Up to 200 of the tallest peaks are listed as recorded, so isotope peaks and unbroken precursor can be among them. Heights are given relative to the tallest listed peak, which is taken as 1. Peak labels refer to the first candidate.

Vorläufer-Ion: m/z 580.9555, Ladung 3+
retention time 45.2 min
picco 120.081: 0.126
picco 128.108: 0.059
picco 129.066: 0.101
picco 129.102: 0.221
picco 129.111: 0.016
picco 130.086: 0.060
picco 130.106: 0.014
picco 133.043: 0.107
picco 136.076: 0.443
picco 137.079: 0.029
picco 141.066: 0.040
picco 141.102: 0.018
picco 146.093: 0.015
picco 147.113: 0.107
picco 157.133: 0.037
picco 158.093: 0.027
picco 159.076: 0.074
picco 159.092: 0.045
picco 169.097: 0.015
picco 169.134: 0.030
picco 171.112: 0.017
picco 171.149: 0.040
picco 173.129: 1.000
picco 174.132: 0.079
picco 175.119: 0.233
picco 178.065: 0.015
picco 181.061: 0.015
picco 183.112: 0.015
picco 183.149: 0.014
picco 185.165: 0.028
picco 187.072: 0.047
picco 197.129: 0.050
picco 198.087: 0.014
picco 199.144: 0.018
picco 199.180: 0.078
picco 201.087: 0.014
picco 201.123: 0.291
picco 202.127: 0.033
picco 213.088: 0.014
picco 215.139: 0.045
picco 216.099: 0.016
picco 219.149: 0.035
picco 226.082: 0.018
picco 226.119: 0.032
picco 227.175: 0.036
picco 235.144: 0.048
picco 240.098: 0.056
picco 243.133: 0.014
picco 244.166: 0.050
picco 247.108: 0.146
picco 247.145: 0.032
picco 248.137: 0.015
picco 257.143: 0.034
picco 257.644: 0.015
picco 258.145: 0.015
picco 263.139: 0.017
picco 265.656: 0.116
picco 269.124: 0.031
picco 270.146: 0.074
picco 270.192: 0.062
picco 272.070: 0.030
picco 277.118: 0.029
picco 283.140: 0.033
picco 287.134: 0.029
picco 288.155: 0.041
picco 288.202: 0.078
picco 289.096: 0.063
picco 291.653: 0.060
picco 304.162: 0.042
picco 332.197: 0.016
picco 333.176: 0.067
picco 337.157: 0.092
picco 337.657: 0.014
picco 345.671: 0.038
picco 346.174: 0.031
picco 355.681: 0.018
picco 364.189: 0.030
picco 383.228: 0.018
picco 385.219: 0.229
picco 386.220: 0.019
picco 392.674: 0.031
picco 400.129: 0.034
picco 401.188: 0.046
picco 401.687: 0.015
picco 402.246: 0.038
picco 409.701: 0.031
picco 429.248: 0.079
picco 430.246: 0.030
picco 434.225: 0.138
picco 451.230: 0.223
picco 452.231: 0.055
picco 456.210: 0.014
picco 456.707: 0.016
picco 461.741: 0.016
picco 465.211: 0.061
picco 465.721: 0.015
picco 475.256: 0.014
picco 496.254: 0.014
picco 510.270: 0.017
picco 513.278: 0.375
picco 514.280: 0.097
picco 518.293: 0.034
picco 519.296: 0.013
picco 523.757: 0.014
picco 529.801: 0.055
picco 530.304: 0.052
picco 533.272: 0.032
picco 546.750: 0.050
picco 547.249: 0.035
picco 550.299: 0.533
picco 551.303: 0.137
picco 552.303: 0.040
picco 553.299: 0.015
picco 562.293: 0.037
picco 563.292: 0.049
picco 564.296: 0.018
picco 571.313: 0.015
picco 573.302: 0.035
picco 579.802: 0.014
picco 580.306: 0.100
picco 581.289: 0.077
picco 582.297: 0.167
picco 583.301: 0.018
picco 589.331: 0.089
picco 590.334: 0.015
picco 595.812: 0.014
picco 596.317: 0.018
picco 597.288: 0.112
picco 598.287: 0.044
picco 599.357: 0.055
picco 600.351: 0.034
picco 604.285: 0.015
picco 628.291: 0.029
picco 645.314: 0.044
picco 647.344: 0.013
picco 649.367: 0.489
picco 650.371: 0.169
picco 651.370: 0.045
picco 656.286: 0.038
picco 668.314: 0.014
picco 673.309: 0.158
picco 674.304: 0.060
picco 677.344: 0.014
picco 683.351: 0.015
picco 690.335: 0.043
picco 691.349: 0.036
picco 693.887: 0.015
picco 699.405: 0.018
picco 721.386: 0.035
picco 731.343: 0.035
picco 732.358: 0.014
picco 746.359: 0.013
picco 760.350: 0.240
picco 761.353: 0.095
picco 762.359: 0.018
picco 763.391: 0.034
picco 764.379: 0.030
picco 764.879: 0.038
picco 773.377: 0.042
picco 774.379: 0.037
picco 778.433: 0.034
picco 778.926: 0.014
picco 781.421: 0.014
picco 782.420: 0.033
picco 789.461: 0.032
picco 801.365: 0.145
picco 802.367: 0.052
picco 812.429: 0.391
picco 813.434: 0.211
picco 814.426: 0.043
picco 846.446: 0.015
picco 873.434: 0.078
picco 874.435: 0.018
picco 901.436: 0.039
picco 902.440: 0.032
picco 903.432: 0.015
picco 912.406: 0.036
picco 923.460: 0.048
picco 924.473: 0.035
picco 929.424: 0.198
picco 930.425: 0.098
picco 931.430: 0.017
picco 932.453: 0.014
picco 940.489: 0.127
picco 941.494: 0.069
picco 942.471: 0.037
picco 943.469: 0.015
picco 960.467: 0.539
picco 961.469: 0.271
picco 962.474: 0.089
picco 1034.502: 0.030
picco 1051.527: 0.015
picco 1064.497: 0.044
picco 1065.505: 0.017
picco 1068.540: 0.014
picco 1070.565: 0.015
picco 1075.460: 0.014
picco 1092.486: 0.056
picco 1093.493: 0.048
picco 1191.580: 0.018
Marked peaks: y(1) 175.119, y(2) 304.162, y(3) 451.230, y(3)++ 226.119, y(4) 550.299, y(5) 649.367, y(6) 812.429, y(7) 940.489, y(8) 1068.540, b(2) 270.192, b(3) 385.219, b(4) 513.278, b(4)++ 257.143, b(5) 673.309, b(5)++ 337.157, b(6) 801.365, b(6)++ 401.188, b(7) 929.424, b(7)++ 465.211, b(8) 1092.486, b(8)++ 546.750, y(1)-NH3 158.093, y(2)-NH3 287.134, y(4)-NH3 533.272, y(7)-NH3 923.460, y(7)-H2O++ 461.741, y(8)-NH3 1051.527, b(4)-NH3 496.254, b(4)-H2O++ 248.137, b(5)-NH3 656.286, b(6)-NH3++ 392.674, b(7)-NH3 912.406, b(7)-H2O++ 456.210, b(7)-NH3++ 456.707, b(8)-NH3 1075.460, a(5) 645.314, a(6) 773.377, a(7) 901.436, a(8) 1064.497, int. VV-CO 171.149, int. VV 199.144, int. VF-CO 219.149, int. YV-CO 235.144, int. VF 247.145, int. YV 263.139, int. FE 277.118, int. QC(cam) 289.096, int. VVFE 475.256, immonium F 120.081, immonium C(cam) 133.043, immonium Y 136.076, immonium Y iso1 137.079, b(4)++ iso1 257.644, b(5)++ iso1 337.657, b(3) iso1 386.220, b(6)++ iso1 401.687, y(3) iso1 452.231, b(4) iso1 514.280, b(8)++ iso1 547.249, y(4) iso1 551.303, y(4) iso2 552.303, y(5) iso1 650.371, y(5) iso2 651.370, a(6) iso1 774.379, b(6) iso1 802.367, y(6) iso1 813.434, a(7) iso1 902.440, b(7) iso1 930.425, b(7) iso2 931.430, y(7) iso1 941.494, a(8) iso1 1065.505, b(8) iso1 1093.493
Candidate sequences:
#1 RLDQC(cam)QQYVVFER	high, 99%
Formula: C75H117N23O23S; Theoretical neutral mass: 1739.8413 Da; Intensity explained: 46%; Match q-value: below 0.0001; Measured neutral mass: 1739.845 Da
Probably mixed in: SISLYYTGEK [z=2] - y(1) 147.113, b(2) 201.123, b(3) 288.155, y(3) 333.176, y(4) 434.225, y(5) 597.288, y(6) 760.350, y(7) 873.434, y(8) 960.467

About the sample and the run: Species listed for the study: Homo sapiens and Mus musculus. Experimental condition: strain: hiPSC-derived induced neurons; material: induced neurons; time: 3 weeks; extract: postsynaptic density fraction. Digested with trypsin. Fragmentation by HCD; spectra measured on Q Exactive.